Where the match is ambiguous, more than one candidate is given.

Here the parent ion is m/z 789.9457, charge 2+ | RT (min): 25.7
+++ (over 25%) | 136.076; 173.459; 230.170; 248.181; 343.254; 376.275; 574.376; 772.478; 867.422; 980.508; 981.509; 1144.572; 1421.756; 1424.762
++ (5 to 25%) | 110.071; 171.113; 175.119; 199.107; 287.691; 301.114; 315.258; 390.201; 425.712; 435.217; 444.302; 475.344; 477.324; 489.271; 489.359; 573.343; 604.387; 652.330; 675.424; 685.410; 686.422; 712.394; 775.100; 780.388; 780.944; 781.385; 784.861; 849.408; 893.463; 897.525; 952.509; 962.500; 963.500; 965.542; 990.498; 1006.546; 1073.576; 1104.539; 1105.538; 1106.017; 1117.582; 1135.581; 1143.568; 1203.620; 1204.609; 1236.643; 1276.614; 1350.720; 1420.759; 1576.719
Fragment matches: {"y1": 376.275, "y2": 475.344, "y3": 604.387, "y5": 893.463, "y6": 1006.546, "y7": 1135.581, "y8": 1236.643, "b1": 343.254, "b2": 444.302, "b3": 573.343, "b4": 686.422, "b7": 1104.539, "b8": 1203.620, "y7-H2O": 1117.582, "a1": 315.258, "prec-H2O++": 780.944, "tag ion": 230.170}
Candidates, best first:
#1 [TMT6plex]-LTELC[Carbamidomethyl]EEVK[TMT6plex], probability 99%
Mods: a TMT 6/10/11-plex tag on the N-terminus, carbamidomethylation on C5 and a TMT 6/10/11-plex tag on K9
Intensity explained: 27%
Bond coverage: 7 of 8

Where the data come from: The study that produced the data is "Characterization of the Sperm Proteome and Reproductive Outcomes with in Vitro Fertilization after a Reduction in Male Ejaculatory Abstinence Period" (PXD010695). Derived from Homo sapiens. Experimental condition: material: sperm from semen; clinical group: normal. The proteins were cleaved with trypsin. Instrument: Orbitrap Fusion; fragmentation: HCD.